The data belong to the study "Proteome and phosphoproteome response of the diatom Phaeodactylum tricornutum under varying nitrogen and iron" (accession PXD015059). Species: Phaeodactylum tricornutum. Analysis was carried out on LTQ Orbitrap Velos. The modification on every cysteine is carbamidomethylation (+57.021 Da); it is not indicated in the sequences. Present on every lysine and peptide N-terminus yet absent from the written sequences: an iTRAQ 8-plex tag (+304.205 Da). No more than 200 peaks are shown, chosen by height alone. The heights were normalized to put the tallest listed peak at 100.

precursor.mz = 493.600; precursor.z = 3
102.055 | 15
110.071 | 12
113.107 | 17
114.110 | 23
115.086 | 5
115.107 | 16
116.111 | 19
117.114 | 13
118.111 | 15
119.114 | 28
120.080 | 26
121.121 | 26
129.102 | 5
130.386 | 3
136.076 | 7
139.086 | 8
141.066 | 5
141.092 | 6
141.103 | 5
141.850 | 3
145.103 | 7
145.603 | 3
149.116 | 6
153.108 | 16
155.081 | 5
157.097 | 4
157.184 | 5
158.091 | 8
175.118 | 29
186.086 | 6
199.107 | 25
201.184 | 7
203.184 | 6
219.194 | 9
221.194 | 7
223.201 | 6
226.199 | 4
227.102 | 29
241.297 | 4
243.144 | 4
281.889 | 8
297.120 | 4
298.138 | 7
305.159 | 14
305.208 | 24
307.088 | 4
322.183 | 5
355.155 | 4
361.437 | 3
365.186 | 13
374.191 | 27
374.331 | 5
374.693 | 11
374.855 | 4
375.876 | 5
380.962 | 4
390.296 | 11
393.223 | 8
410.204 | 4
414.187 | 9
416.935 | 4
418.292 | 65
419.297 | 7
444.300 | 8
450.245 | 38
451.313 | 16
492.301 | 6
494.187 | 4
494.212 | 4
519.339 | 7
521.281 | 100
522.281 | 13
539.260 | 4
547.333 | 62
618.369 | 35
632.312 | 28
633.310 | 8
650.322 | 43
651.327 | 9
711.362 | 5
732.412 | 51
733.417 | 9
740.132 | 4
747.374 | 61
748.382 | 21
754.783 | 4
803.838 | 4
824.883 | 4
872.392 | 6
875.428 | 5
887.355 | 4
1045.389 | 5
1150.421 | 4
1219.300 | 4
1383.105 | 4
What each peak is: y5 521.281, b1 418.292, b2 547.333, y7 747.374, b4 732.412, y6 650.322, y4 450.245, b3 618.369, y1 175.118, int PE 227.102, y6-H2O 632.312, tag reporter 119.114, y7 2+ 374.191, tag reporter 121.121, int PE-CO 199.107, cleaved tag 305.208, tag reporter 114.110, y7 iso1 748.382, tag reporter 116.111, tag reporter 113.107, tag reporter 115.107, imm. E 102.055, tag reporter 118.111, y2-NH3 305.159, y5 iso1 522.281, y7-H2O 2+ 365.186, tag reporter 117.114, a1 390.296, y7 2+ iso1 374.693, y6 iso1 651.327, b4 iso1 733.417, y1-NH3 158.091, y6-H2O iso1 633.310, y3 393.223, int PEA 298.138, b1 iso1 419.297, a2 519.339, int AN 186.086, y2 322.183, int PEAG 355.155
Likeliest peptide: IEANPEAGAFR
How sure: 99%
Molecular formula: C58[13C]7H103N18[15N]O20
Monoisotopic mass: 1477.7832 Da
Bonds covered: 10 of 10
Order not shown by the fragments: none